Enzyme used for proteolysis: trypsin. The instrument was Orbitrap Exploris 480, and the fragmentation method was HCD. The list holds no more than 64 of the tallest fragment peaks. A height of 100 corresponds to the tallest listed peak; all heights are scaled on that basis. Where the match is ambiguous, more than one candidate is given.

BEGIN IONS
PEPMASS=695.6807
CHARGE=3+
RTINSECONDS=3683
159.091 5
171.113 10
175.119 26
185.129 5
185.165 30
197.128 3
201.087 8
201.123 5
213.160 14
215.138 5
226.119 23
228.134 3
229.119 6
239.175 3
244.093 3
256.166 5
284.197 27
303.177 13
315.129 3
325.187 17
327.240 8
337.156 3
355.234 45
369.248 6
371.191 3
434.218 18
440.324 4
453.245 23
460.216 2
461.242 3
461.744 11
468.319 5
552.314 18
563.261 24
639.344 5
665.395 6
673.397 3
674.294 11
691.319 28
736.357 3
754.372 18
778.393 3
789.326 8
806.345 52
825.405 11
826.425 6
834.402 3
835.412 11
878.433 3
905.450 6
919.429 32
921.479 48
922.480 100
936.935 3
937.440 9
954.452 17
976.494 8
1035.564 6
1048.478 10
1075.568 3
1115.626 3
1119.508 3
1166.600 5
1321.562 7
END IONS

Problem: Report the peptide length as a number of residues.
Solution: Number of residues: 18.

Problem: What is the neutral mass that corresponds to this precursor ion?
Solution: With 1.00728 as the proton mass, (m/z − 1.00728) × 3 = 2084.020 Da.

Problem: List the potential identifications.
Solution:
1) LVPQVQVSDAELDQEMQR - confident, 99%

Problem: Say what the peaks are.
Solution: 175.119 y1, 185.165 a2, 213.160 b2, 303.177 y2, 325.187 int. VPQ, 337.156 y5-H2O++, 434.218 y3, 453.245 int. PQVQ, 460.216 y7++, 552.314 int. PQVQV, 563.261 y4, 639.344 int. PQVQVS, 665.395 b6, 674.294 y5-NH3, 691.319 y5, 789.326 y6-NH3, 806.345 y6, 919.429 y7, 936.935 y16++, 1048.478 y8, 1119.508 y9, 1166.600 b11, 1321.562 y11
Likely also present: AVLAIPGPSPVPDR/2 at m/z 694.90, with 171.113 b2, 284.197 b3, 355.234 b4, 468.319 b5, 921.479 y9